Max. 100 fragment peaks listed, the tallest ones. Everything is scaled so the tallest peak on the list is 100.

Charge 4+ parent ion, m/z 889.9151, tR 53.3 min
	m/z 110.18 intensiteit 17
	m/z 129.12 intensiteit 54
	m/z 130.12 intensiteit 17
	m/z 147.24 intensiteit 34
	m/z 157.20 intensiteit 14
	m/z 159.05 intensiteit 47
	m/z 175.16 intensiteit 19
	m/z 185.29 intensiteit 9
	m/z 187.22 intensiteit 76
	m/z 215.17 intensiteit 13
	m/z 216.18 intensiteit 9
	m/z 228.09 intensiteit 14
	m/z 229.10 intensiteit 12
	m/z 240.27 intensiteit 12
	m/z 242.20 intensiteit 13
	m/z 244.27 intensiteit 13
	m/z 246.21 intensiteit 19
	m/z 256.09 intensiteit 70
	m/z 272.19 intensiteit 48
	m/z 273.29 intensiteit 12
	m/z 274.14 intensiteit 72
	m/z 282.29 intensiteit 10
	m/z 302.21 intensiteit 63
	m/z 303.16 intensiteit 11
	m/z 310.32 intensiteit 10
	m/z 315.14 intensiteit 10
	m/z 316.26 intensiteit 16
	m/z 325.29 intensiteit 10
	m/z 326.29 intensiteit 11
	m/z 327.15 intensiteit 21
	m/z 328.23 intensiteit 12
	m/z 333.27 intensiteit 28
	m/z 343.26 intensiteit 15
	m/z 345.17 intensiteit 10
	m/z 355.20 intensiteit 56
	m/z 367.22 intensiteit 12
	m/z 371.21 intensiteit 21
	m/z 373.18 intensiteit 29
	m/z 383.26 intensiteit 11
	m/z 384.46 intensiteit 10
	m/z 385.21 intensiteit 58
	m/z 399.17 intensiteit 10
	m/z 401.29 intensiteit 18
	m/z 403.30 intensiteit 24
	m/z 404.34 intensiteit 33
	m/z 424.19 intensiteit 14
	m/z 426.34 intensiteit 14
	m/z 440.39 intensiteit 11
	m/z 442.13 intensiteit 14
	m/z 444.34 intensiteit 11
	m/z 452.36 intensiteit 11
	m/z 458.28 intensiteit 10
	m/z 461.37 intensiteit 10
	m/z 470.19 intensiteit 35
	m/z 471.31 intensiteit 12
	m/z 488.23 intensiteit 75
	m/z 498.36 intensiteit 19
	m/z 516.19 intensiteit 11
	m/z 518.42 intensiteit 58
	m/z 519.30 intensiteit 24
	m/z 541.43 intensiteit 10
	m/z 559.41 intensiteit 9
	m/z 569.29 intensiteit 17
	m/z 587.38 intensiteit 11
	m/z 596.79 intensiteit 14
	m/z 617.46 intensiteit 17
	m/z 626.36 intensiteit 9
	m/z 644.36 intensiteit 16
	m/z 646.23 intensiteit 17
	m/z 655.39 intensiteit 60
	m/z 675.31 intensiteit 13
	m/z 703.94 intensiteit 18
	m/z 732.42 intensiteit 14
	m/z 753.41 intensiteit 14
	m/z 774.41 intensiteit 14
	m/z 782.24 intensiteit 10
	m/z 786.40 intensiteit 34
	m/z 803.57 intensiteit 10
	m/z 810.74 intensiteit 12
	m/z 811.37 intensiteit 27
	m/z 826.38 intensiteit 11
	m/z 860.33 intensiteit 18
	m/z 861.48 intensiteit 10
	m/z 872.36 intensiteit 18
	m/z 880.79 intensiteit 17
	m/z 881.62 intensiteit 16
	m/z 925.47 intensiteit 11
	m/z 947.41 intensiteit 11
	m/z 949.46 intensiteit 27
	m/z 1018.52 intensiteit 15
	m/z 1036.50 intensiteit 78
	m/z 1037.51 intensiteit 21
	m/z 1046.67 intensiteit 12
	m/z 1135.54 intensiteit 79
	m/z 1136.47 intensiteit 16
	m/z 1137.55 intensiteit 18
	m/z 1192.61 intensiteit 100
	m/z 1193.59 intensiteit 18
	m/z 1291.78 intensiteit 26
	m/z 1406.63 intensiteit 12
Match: EVRPPAGWEDPNGTNNSDSNGTPQAPRPVDEPR
Confidence in the match: highly likely
Lower-ranked matches: none
Modified residues: none; Cleavages seen: 7 of 32; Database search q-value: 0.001; Observed mass: 3555.631 Da
Peak assignments: {"y1-H2O": 157.20, "immonium W": 159.05, "y1": 175.16, "y2": 272.19, "b3-H2O": 367.22, "b3": 385.21, "y3": 401.29, "y4": 516.19, "b10 2+": 569.29, "y9-H2O": 1018.52, "y9": 1036.50, "y9 M+1": 1037.51, "b10": 1137.55}

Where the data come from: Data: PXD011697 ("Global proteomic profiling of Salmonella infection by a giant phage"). Experimental condition: organism: Salmonella enterica serovar Typhimurium; material: cells; medium: M9CA medium with glucose. The proteins had been digested by trypsin. MS used: Orbitrap Fusion Lumos. MS2 resolution: low (0.5 m/z tolerance).